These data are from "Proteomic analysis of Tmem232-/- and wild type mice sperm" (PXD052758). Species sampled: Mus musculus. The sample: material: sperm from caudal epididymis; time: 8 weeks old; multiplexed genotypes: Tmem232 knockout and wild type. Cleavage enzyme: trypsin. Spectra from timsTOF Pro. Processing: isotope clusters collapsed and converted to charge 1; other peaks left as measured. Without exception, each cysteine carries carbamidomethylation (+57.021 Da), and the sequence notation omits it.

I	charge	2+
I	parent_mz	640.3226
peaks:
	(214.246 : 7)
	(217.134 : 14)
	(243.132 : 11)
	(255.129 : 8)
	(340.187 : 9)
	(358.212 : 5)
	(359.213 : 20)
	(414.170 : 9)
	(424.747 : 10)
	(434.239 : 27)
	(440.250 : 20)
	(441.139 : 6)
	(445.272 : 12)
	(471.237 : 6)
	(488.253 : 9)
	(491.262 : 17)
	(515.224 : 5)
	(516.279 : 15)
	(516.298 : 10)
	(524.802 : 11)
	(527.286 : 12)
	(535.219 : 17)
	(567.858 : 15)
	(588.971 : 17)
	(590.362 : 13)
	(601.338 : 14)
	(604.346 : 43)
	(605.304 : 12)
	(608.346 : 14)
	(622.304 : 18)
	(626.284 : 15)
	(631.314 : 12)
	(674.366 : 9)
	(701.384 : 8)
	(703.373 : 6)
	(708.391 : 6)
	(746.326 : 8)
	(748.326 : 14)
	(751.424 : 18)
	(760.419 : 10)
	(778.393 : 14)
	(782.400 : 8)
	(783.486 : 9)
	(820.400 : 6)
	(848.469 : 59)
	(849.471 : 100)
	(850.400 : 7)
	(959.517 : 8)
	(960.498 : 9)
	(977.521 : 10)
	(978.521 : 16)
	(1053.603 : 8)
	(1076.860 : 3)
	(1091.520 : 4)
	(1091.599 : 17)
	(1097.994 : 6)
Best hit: (ac)-M(ox)IEPFLGTWK
Chance of being right: 0.99
Cleavages seen: 6 of 9 | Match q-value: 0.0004 | Order taken from the database: M1-I2, T8-K10
Ions assigned:
434.239,y3
491.262,y4
604.346,y5
751.424,y6
848.469,y7
977.521,y8
959.517,y8-H2O
960.498,y8-NH3
414.170,b3-H2O
631.314,prec-H2O++
340.187,internal IEP
358.212,internal PFL
516.279,internal PFLGT